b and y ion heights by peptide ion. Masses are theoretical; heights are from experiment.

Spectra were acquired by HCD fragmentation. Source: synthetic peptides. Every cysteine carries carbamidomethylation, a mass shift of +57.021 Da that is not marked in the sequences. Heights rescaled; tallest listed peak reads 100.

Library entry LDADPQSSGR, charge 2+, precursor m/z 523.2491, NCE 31
175.119 5 y1
229.118 45 b2
232.140 3 y2
300.155 11 b3
316.162 36 y6^2+
319.172 3 y3
373.675 2 y7^2+
406.204 9 y4
415.182 23 b4
512.235 3 b5
534.263 4 y5
631.316 100 y6
746.343 13 y7
817.380 32 y8
932.407 20 y9

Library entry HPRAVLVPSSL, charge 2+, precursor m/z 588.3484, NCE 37
110.071 21 H immonium
132.102 11 y1
219.134 28 y2
235.119 4 b2
281.166 7 b5^2+
306.166 10 y3
337.708 19 b6^2+
387.243 15 b7^2+
391.220 2 b3
403.219 41 y4
435.769 4 b8^2+
462.257 2 b4
479.285 2 b9^2+
502.287 3 y5
522.801 1 b10^2+
561.326 14 b5
674.410 69 b6
773.478 100 b7
870.531 1 b8
941.578 1 y9
957.563 4 b9
1038.631 11 y10
1044.595 1 b10

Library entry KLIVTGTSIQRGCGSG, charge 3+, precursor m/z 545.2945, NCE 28
163.071 29 y2
220.093 10 y3
242.186 8 b2
355.270 13 b3
357.231 4 b7^2+
361.156 4 y7^2+
380.123 5 y4
417.698 9 y8^2+
437.145 5 y5
454.339 19 b4
461.214 4 y9^2+
555.386 9 b5
593.246 26 y6
599.369 26 b11^2+
612.408 16 b6
627.880 8 b12^2+
707.895 34 b13^2+
713.456 17 b7
721.305 100 y7
736.406 63 b14^2+
779.922 19 b15^2+
800.488 53 b8
834.389 21 y8
913.572 5 b9
921.421 15 y9

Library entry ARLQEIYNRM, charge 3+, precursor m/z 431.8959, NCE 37
150.058 38 y1
228.146 16 b2
235.148 4 b4^2+
341.230 15 b3
420.202 34 y3
469.288 38 b4
583.266 100 y4
598.331 74 b5
696.350 13 y5
711.415 7 b6

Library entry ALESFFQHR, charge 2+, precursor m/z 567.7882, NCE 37
175.119 39 y1
185.128 60 b2
294.156 8 y4^2+
312.178 24 y2
314.171 5 b3
367.690 7 y5^2+
411.206 7 y6^2+
440.236 27 y3
475.728 5 y7^2+
532.270 2 y8^2+
587.305 54 y4
734.373 36 y5
821.405 100 y6
950.448 96 y7
1063.532 2 y8

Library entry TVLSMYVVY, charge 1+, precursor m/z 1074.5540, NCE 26
182.081 1 y1
201.123 16 b2
281.150 14 y2
314.207 14 b3
380.218 3 y3
401.239 20 b4
532.280 32 b5
543.281 12 y4
674.322 3 y5
695.343 100 b6
761.354 2 y6
794.412 98 b7
874.438 3 y7
893.480 38 b8

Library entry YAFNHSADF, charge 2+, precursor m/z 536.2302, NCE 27
166.086 69 y1
235.108 73 b2
281.113 37 y2
360.659 2 b6^2+
382.176 5 b3
396.177 1 b7^2+
419.180 5 y7^2+
439.182 2 y4
453.691 24 b8^2+
454.698 2 y8^2+
576.241 14 y5
633.278 8 b5
690.284 19 y6
720.310 8 b6
791.347 25 b7
837.353 100 y7
906.374 68 b8
908.390 57 y8

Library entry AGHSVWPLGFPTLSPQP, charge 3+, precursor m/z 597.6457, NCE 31
116.071 60 y1
266.125 7 b3
319.656 13 b6^2+
341.182 7 y3
353.157 7 b4
368.182 73 b7^2+
424.724 6 b8^2+
452.225 31 b5
453.235 18 b9^2+
526.769 4 b10^2+
575.296 3 b11^2+
638.305 100 b6
682.362 6 b13^2+
735.357 6 b7
739.398 24 y7
848.441 9 b8
905.463 48 b9
943.488 10 y9
1052.531 15 b10

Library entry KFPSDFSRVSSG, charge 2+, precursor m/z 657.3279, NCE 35
163.071 3 y2
250.103 1 y3
276.171 20 b2
505.273 2 y5
519.746 41 y10^2+
575.282 1 b5
592.305 8 y6
593.280 7 y11^2+
739.373 27 y7
854.400 17 y8
941.432 32 y9
1038.485 100 y10
1185.553 12 y11

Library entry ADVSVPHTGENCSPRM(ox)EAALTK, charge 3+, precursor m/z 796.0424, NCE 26
147.113 3 y1
248.160 4 y2
286.140 2 b3
373.172 6 b4
472.240 4 b5
706.352 1 b7
790.364 10 y14^2+
840.888 7 y15^2+
909.417 3 y16^2+
942.404 2 b17^2+
957.943 100 y17^2+
1007.478 3 y18^2+
1013.441 3 b19^2+
1050.994 5 y19^2+
1069.983 4 b20^2+
1120.507 4 b21^2+
1680.768 1 y15

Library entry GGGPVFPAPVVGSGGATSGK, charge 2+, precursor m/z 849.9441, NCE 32
147.113 1 y1
204.134 1 y2
269.124 8 b4
291.166 3 y3
368.193 23 b5
392.214 4 y4
463.251 2 y5
508.772 8 y12^2+
515.261 17 b6
520.273 4 y6
544.291 1 y13^2+
577.294 8 y7
592.817 3 y14^2+
612.314 1 b7
664.326 7 y8
666.351 9 y15^2+
683.351 3 b8
721.348 27 y9
820.416 18 y10
919.484 2 y11
1016.537 52 y12
1087.574 10 y13
1184.627 100 y14
1331.695 15 y15

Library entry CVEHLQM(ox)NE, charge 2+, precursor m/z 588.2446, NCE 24
148.060 19 y1
260.106 22 b2
262.103 56 y2
384.179 15 b6^2+
389.149 7 b3
409.139 38 y3
457.697 66 b7^2+
458.695 1 y7^2+
514.718 56 b8^2+
526.208 11 b4
537.197 7 y4
639.292 32 b5
650.281 2 y5
767.350 100 b6
787.340 4 y6
914.386 95 b7
916.383 14 y7
1028.429 19 b8

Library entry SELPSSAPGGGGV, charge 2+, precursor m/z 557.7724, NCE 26
118.086 5 y1
175.108 6 y2
217.082 27 b2
232.129 3 y3
289.151 3 y4
330.166 15 b3
346.172 3 y5
443.225 100 y6
514.262 21 y7
601.283 4 b6
601.294 4 y8
672.320 22 b7
688.326 3 y9
785.379 29 y10
898.463 3 y11
940.437 3 b11
997.458 6 b12

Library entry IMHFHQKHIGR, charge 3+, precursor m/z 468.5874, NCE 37
175.119 38 y1
232.140 37 y2
241.645 32 y4^2+
245.132 4 b2
345.224 65 y3
382.191 21 b3
438.252 55 y7^2+
482.283 100 y4
511.786 40 y8^2+
580.315 37 y9^2+
610.378 63 y5
645.835 11 y10^2+
738.437 61 y6
875.496 68 y7
1022.564 27 y8